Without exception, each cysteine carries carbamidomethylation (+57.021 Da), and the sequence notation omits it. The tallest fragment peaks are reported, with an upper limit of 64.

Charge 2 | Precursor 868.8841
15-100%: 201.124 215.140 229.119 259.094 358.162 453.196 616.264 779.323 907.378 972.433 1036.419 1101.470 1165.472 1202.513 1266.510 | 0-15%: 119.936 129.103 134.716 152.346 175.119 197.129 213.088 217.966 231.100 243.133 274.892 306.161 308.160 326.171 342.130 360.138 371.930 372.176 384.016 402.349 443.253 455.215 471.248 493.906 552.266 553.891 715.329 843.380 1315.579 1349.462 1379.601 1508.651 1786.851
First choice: VEEITEEQYYM[+15.9949]MR
Certainty: 90%
Lower-ranked matches: VEEITEEQYYMM[+15.9949]R (5%)
Same sequence; the site is what is uncertain.
Formula: C74H113N17O27S2
Share of listed intensity explained: 91%
Protein: Protein THEMIS (THEMIS, Q8N1K5)
Measured neutral mass: 1735.754 Da
Stretches of unproven order: V1-E2
Assigned peaks for the first candidate: y1 at 175.119, IT-18 internal at 197.129, a2 at 201.124, TE-18 internal at 213.088, IT internal at 215.140, b2 at 229.119, TE internal at 231.100, EI internal at 243.133, EE internal at 259.094, y2 at 306.161, TEE-18 internal at 342.130, b3 at 358.162, TEE internal at 360.138, EEI internal at 372.176, a4 at 443.253, y3 at 453.196, b4 at 471.248, y4-64 at 552.266, y4 at 616.264, y5-64 at 715.329, y5 at 779.323, y6-64 at 843.380, y6 at 907.378, y7-64 at 972.433, y7 at 1036.419, y8-64 at 1101.470, y8 at 1165.472, y9-64 at 1202.513, y9 at 1266.510, y10 at 1379.601, y11 at 1508.651

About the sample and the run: Source species: Homo sapiens. Fragmentation mode: HCD.